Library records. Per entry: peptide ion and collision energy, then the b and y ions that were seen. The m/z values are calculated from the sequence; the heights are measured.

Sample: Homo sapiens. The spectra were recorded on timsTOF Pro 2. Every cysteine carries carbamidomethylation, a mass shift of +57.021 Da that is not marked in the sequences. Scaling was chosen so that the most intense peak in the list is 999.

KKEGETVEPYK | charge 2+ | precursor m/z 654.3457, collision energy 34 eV
310.176   598 (y(2))
386.240   568 (b(3))
407.229   492 (y(3))
536.271   439 (y(4))
572.304   885 (b(5))
635.340   741 (y(5))
673.352   76 (b(6))
736.388   303 (y(6))
772.420   719 (b(7))
865.430   386 (y(7))
901.463   863 (b(8))
922.452   500 (y(8))
1051.494   999 (y(9))
1161.579   477 (b(10))
1179.589   553 (y(10))

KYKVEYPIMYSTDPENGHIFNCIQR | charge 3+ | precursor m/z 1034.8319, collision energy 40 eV
420.261   324 (b(3))
519.329   509 (b(4))
572.788   463 (y(9)²⁺)
648.372   999 (b(5))
690.335   582 (y(5))
742.857   774 (y(12)²⁺)
809.895   596 (b(13)²⁺)
811.435   397 (b(6))
837.404   73 (y(6))
950.488   291 (y(7))
1041.462   503 (y(17)²⁺)
1133.546   622 (b(19)²⁺)
1152.612   344 (b(9))
1264.102   291 (b(21)²⁺)
1315.676   609 (b(10))
1618.782   291 (b(13))

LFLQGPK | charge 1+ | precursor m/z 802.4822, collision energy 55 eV
301.187   803 (y(3))
429.246   679 (y(4))
502.302   999 (b(4))
542.330   814 (y(5))
559.324   639 (b(5))
656.377   886 (b(6))
689.398   679 (y(6))

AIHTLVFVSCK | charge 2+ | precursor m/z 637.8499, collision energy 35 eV
322.187   338 (b(3))
394.175   489 (y(3))
423.235   586 (b(4))
493.244   407 (y(4))
536.319   523 (b(5))
635.388   503 (b(6))
640.312   999 (y(5))
739.381   248 (y(6))
782.456   744 (b(7))
852.465   909 (y(7))
953.512   517 (y(8))
968.556   531 (b(9))
1090.571   255 (y(9))

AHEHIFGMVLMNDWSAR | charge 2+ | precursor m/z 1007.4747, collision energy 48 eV
333.188   977 (y(3))
519.267   271 (y(4))
588.289   999 (b(5))
634.294   847 (y(5))
735.357   500 (b(6))
748.337   717 (y(6))
792.379   912 (b(7))
879.378   217 (y(7))
923.419   391 (b(8))
992.462   489 (y(8))
1022.488   782 (b(9))
1091.530   543 (y(9))
1135.572   586 (b(10))
1279.592   195 (y(11))
1426.661   630 (y(12))

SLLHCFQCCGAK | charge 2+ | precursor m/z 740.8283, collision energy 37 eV
435.202   999 (y(4))
451.266   955 (b(4))
611.297   266 (b(5))
723.291   278 (y(6))
870.360   422 (y(7))
886.424   688 (b(7))
1030.390   899 (y(8))
1167.449   744 (y(9))
1280.533   599 (y(10))

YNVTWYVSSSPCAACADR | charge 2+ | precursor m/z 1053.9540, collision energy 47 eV
361.183   897 (y(3))
592.251   795 (y(5))
663.288   500 (y(6))
664.309   428 (b(5))
827.372   459 (b(6))
920.371   999 (y(8))
926.441   428 (b(7))
1007.403   683 (y(9))
1013.473   744 (b(8))
1094.435   846 (y(10))
1100.505   622 (b(9))
1181.467   642 (y(11))
1187.537   112 (b(10))
1280.536   285 (y(12))
1443.599   245 (y(13))
1444.620   306 (b(12))
1629.678   255 (y(14))

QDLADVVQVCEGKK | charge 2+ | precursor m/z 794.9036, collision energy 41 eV
543.241   604 (b(5))
621.302   593 (y(5))
848.429   593 (y(7))
947.498   999 (y(8))
1046.566   626 (y(9))
1161.593   560 (y(10))

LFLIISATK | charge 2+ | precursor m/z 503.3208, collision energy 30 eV
261.160   394 (b(2))
519.314   736 (y(5))
632.398   999 (y(6))
745.482   438 (y(7))
892.550   517 (y(8))

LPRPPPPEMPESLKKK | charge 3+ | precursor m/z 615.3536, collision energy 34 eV
367.245   369 (b(3))
403.303   325 (y(3))
415.261   349 (y(7)²⁺)
442.753   550 (b(8)²⁺)
464.298   325 (b(4))
508.273   313 (b(9)²⁺)
516.387   309 (y(4))
561.351   265 (b(5))
593.829   658 (y(10)²⁺)
603.419   461 (y(5))
658.404   237 (b(6))
732.461   514 (y(6))
829.514   686 (y(7))
865.985   128 (y(15)²⁺)
884.499   999 (b(8))
960.555   377 (y(8))
1015.539   309 (b(9))
1089.597   44 (y(9))
1186.650   225 (y(10))